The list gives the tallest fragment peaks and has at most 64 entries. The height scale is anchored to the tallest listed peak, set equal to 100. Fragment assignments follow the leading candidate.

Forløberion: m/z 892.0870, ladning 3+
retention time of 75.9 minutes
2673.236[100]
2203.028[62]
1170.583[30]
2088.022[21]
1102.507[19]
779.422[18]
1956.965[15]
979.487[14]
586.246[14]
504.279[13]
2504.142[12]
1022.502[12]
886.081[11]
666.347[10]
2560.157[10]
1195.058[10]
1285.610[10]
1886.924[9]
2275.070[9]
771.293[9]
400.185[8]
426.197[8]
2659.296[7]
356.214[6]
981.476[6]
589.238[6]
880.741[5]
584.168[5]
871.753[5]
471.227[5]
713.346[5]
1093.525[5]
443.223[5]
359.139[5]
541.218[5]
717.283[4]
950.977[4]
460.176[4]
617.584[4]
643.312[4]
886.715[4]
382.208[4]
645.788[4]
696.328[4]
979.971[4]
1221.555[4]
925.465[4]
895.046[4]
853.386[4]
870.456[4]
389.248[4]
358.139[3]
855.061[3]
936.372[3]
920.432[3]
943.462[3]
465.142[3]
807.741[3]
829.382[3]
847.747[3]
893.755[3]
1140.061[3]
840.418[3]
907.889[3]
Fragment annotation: 389.248 (y4), 504.279 (y5 +N[Deamidated]), 1170.583 (y10), 1285.610 (y11 +D), 643.312 (y11 2+), 870.456 (y15 2+), 1886.924 (y16 +M[Oxidation]), 979.487 (y17 2+ +A), 2275.070 (y20 +ADM), 1195.058 (y21 2+ +N), 2504.142 (y22 +D), 400.185 (b4), 471.227 (b5 +A), 586.246 (b6 +D), 717.283 (b7 +M), 382.208 (y7-NH3 2+), 1093.525 (y19-H2O 2+), 771.293 (b8-NH3), 443.223 (a5), 886.081 (p-H2O 3+), 358.139 (internal GDNA)
Likeliest peptide: LGDNADMAM[Oxidation]IELVDFNELYN[Deamidated]GGKK
P(correct): 95%
Lower-ranked matches: nothing close
Modifications: oxidation on M9 and deamidation on N20
Chemical formula: C115H180N28O41S2
Calculated mass: 2673.2302 Da
Bond coverage: 12 of 23
From protein: Large ribosomal subunit protein bL17 (rplQ, A5FN14)
Protein positions: 104-127
Measured neutral mass: 2673.239 Da

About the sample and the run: The sample was taken from Flavobacterium johnsoniae. Protease for the digest: trypsin. Instrument: timsTOF Pro.